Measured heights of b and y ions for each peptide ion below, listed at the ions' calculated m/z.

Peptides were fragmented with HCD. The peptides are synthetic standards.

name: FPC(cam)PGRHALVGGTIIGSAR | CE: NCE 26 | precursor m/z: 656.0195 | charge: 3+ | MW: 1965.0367
# MZ  rel_int  ion
175.119  10  y1
245.128  6  b2
390.210  9  y4
405.159  8  b3
462.219  27  b8²⁺
503.294  20  y5
518.761  49  b9²⁺
568.295  50  b10²⁺
596.806  23  b11²⁺
616.378  8  y6
625.317  30  b12²⁺
675.840  16  b13²⁺
732.382  18  b14²⁺
774.447  20  y8
781.450  100  y16²⁺
831.468  71  y9
861.465  64  y17²⁺
930.537  30  y10
$$$$

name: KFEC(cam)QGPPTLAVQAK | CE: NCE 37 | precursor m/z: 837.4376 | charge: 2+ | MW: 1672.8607
# MZ  rel_int  ion
147.113  42  y1
218.150  94  y2
276.171  18  b2
346.208  47  y3
405.213  36  b3
424.192  6  b7²⁺
445.277  52  y4
516.314  62  y5
523.242  21  b9²⁺
565.244  9  b4
615.303  7  b11²⁺
629.398  10  y6
693.302  23  b5
750.324  42  b6
827.499  21  y8
847.377  11  b7
924.551  100  y9
981.573  69  y10
1045.477  42  b9
1158.561  24  b10
1229.598  56  b11
1269.662  19  y12
1328.667  26  b12
1545.773  6  y14
$$$$

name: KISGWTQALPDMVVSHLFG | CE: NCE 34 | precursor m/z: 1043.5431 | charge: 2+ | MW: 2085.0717
# MZ  rel_int  ion
223.108  3  y2
242.186  7  b2
329.218  8  b3
336.192  4  y3
386.240  7  b4
473.251  36  y4
493.277  8  b9²⁺
560.283  31  y5
572.319  22  b5
599.317  16  b11²⁺
659.351  17  y6
664.837  15  b12²⁺
673.367  12  b6
714.371  16  b13²⁺
758.420  5  y7
763.905  6  b14²⁺
801.425  16  b7
807.421  4  b15²⁺
872.462  34  b8
875.951  19  b16²⁺
879.438  38  y16²⁺
889.460  14  y8
932.493  24  b17²⁺
985.547  100  b9
1006.027  5  b18²⁺
1101.540  37  y10
1197.626  16  b11
1214.624  10  y11
1285.661  5  y12
1328.667  9  b12
1427.735  8  b13
$$$$

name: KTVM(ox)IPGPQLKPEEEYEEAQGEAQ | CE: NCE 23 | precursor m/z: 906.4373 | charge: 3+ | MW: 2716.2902
# MZ  rel_int  ion
147.076  71  y1
218.114  86  y2
404.178  19  y4
476.254  4  b4
484.765  4  b9²⁺
532.236  18  y5
541.307  5  b10²⁺
589.338  35  b5
603.273  10  y6
605.355  12  b11²⁺
718.403  5  b13²⁺
782.924  10  b14²⁺
847.445  32  b15²⁺
928.977  33  b16²⁺
968.523  6  b9
993.498  63  b17²⁺
1058.019  80  b18²⁺
1081.607  8  b10
1093.538  100  b19²⁺
1157.567  99  b20²⁺
1186.078  37  b21²⁺
1209.702  8  b11
1250.599  57  b22²⁺
1286.118  35  b23²⁺
$$$$

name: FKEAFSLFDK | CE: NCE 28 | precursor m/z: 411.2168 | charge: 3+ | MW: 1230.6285
# MZ  rel_int  ion
147.113  30  y1
205.108  5  y3²⁺
261.650  5  y4²⁺
262.140  35  y2
276.171  6  b2
312.163  4  b5²⁺
405.213  12  b3
409.208  100  y3
476.250  15  b4
522.292  35  y4
542.787  12  y9²⁺
609.324  51  y5
623.319  7  b5
710.351  17  b6
$$$$

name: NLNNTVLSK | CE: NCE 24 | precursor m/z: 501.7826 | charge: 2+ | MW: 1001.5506
# MZ  rel_int  ion
147.113  8  y1
228.134  36  b2
234.145  20  y2
342.177  2  b3
347.229  12  y3
388.219  1  y7²⁺
444.761  13  y8²⁺
446.297  5  y4
456.220  3  b4
547.345  6  y5
557.268  1  b5
661.388  17  y6
769.420  3  b7
775.431  100  y7
856.452  2  b8
888.515  3  y8
$$$$

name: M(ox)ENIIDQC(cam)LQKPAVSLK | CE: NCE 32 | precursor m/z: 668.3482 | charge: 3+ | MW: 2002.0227
# MZ  rel_int  ion
147.113  21  y1
260.197  11  y2
277.085  48  b2
347.229  29  y3
391.128  40  b3
446.297  5  y4
492.316  2  y9²⁺
504.212  25  b4
517.334  2  y5
572.331  14  y10²⁺
614.387  77  y6
617.296  6  b5
636.361  34  y11²⁺
693.874  76  y12²⁺
742.482  29  y7
750.416  100  y13²⁺
806.958  41  y14²⁺
863.980  32  y15²⁺
870.541  20  y8
928.501  7  y16²⁺
983.625  14  y9
1143.655  14  y10
1271.714  4  y11
1386.741  9  y12
1499.825  2  y13
$$$$

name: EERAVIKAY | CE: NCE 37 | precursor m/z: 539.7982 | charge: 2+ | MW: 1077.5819
# MZ  rel_int  ion
182.081  79  y1
253.118  28  y2
381.213  10  y3
415.194  12  b3
449.261  62  b8²⁺
486.231  14  b4
585.299  77  b5
698.383  100  b6
826.478  61  b7
$$$$

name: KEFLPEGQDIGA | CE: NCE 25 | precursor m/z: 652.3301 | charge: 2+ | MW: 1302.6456
# MZ  rel_int  ion
147.076  30  y2
258.145  11  b2
260.160  8  y3
375.187  4  y4
405.213  9  b3
465.240  1  b8²⁺
503.246  1  y5
518.297  100  b4
522.753  31  b9²⁺
560.267  4  y6
579.295  12  b10²⁺
607.806  8  b11²⁺
615.350  3  b5
689.310  2  y7
744.393  15  b6
786.363  84  y8
801.414  4  b7
899.447  7  y9
929.473  15  b8
1044.500  93  b9
1046.515  1  y10
1157.584  38  b10
$$$$

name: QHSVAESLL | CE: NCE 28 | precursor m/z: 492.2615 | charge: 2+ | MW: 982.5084
# MZ  rel_int  ion
132.102  65  y1
245.186  23  y2
266.125  9  b2
326.656  5  b6²⁺
332.218  2  y3
353.157  7  b3
370.172  15  b7²⁺
452.225  12  b4
523.262  16  b5
652.305  29  b6
739.337  100  b7
852.421  31  b8
$$$$

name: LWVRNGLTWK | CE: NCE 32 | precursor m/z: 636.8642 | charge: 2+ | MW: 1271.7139
# MZ  rel_int  ion
147.113  96  y1
300.171  30  b2
333.192  66  y2
434.240  28  y3
470.772  5  b8²⁺
555.340  8  b4
718.388  10  y6
726.405  6  b6
839.489  47  b7
940.536  100  b8
973.558  30  y8
1126.616  43  b9
$$$$

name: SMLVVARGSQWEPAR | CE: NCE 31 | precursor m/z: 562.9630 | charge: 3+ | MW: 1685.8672
# MZ  rel_int  ion
175.119  5  y1
219.080  30  b2
332.164  16  b3
343.209  15  y3
431.232  3  b4
472.251  3  y4
530.301  1  b5
543.776  2  y9²⁺
579.294  18  y10²⁺
608.319  1  b11²⁺
628.828  79  y11²⁺
658.331  5  y5
678.363  89  y12²⁺
734.905  100  y13²⁺
757.439  1  b7
786.389  1  y6
800.425  1  y14²⁺
873.421  1  y7
930.443  4  y8
1029.551  1  b10
$$$$

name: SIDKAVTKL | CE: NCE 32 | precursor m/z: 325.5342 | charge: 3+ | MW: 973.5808
# MZ  rel_int  ion
132.102  85  y1
201.123  40  b2
260.197  100  y2
330.226  12  y6²⁺
361.245  77  y3
387.740  18  y7²⁺
460.313  31  y4
515.282  31  b5
531.350  56  y5
659.445  9  y6
774.472  12  y7
$$$$